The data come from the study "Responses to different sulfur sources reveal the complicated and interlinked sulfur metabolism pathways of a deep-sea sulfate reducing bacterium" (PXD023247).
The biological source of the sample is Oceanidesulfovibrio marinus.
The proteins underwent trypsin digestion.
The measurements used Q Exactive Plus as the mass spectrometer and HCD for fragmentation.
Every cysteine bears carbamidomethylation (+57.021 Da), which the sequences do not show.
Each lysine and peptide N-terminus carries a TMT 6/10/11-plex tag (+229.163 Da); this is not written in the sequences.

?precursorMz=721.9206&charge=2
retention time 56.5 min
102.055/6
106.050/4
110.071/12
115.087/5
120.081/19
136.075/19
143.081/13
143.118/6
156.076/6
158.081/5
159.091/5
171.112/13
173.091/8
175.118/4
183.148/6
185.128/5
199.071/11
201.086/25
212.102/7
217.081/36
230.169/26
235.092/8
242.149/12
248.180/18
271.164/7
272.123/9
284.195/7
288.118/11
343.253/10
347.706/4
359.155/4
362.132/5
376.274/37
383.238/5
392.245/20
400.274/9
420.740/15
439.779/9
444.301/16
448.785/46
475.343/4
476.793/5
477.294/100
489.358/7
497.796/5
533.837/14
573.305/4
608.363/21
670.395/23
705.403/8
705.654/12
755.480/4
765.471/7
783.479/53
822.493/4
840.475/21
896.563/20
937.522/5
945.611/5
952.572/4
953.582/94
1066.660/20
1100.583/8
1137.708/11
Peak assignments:
106.050 y1
235.092 y2
1100.583 y11
343.253 b1
444.301 b2
670.395 b4
783.479 b5
896.563 b6
953.582 b7
1066.660 b8
1137.708 b9
217.081 y2-H2O
288.118 y3-H2O
359.155 y4-H2O
765.471 b5-H2O
755.480 a5
242.149 internal GLA
272.123 internal AAE
284.195 internal LLG
102.055 immonium E
230.169 whole tag
Proposed sequence: ITPELLGLAAES [99%]
Calculated monoisotopic mass: 1441.8231 Da
Precursor error: +2.5 ppm
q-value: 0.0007
Observed mass: 1441.827 Da
Cleavage: one end was not made by the enzyme
Residues whose order the peaks leave open: P3-E4